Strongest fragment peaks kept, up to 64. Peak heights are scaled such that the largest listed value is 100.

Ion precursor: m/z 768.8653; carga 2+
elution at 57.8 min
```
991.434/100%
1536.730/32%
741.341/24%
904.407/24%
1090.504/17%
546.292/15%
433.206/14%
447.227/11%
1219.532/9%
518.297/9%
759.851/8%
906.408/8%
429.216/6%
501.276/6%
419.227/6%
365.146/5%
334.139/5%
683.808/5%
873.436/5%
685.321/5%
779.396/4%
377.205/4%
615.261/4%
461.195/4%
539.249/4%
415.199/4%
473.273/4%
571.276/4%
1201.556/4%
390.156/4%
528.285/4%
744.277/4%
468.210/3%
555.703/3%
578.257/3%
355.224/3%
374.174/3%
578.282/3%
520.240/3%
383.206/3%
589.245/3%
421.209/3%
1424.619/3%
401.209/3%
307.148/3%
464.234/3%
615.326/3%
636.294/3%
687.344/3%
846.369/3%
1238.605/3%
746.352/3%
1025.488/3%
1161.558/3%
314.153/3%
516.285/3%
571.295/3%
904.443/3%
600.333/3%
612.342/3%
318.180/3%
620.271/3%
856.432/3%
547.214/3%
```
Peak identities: {"377.205": "y3", "464.234": "y4", "578.282": "y5", "741.341": "y6", "904.407": "y7", "991.434": "y8", "1090.504": "y9", "1219.532": "y10", "683.808": "y11²⁺", "318.180": "b3", "447.227": "b4", "546.292": "b5", "1201.556": "y10-H2O", "429.216": "b4-H2O", "528.285": "b5-H2O", "419.227": "a4", "518.297": "a5", "759.851": "parent-H2O²⁺", "1536.730": "parent", "334.139": "internal GFE", "365.146": "internal YNS", "433.206": "internal GFEV"}
Candidate: LGFEVSYYNSETK [0.99]
Modifications: none
Molecular formula: C70H101N15O24
Monoisotopic mass: 1535.7144 Da
Precursor error: +1.1 ppm
Matched intensity: 68%
Bond coverage: 9 of 12
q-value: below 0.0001
Species: Flavobacterium johnsoniae
Observed mass: 1535.716 Da

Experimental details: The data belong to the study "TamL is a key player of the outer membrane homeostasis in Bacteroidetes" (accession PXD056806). Sample organism: Flavobacterium johnsoniae. Sample details: medium: CYE medium. enzyme=trypsin. Mass spectrometer used: timsTOF Pro.